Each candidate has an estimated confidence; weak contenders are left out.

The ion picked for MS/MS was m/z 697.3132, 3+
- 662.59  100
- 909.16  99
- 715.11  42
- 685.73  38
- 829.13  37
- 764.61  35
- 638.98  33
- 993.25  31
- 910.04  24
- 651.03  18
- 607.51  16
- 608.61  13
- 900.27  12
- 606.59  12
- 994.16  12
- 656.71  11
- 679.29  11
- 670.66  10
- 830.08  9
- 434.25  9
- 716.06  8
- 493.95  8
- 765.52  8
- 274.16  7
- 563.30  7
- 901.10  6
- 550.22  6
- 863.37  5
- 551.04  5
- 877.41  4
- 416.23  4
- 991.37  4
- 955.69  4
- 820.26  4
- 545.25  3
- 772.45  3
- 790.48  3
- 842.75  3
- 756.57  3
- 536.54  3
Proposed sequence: [Carbamyl]-HPHDIIDDINSGAVEC[Carbamidomethyl]PAS, toss-up
Marked peaks:
- 662.59  100 "y6 or b18^3"
- 909.16  99 "b16^2"
- 715.11  42 "b13^2"
- 685.73  38 "none"
- 829.13  37 "b15^2"
- 764.61  35 "b14^2"
- 638.98  33 "b17^3"
- 993.25  31 "b18^2"
- 910.04  24 "none"
- 651.03  18 "b11^2"
- 607.51  16 "b10^2"
- 608.61  13 "none"
- 900.27  12 "none"
- 606.59  12 "b16^3"
- 994.16  12 "none"
- 656.71  11 "none"
- 679.29  11 "b12^2"
- 670.66  10 "b12-H2O^2"
- 830.08  9 "none"
- 434.25  9 "y4"
- 716.06  8 "none"
- 493.95  8 "b8^2"
- 765.52  8 "none"
- 274.16  7 "y3"
- 563.30  7 "y5"
- 901.10  6 "none"
- 550.22  6 "b9^2"
- 863.37  5 "none"
- 551.04  5 "none"
- 877.41  4 "y9"
- 416.23  4 "y4-H2O"
- 991.37  4 "y10"
- 955.69  4 "y18^2"
- 820.26  4 "none"
- 545.25  3 "y5-H2O"
- 772.45  3 "none"
- 790.48  3 "y8"
- 842.75  3 "none"
- 756.57  3 "b6"
- 536.54  3 "none"

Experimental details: Organisms in this study: Homo sapiens and Mus musculus. Sample details: method: CID, ion trap MS/MS peak list (MaxQuant). The digestion used trypsin. Fragment m/z values are accurate only to about 0.5.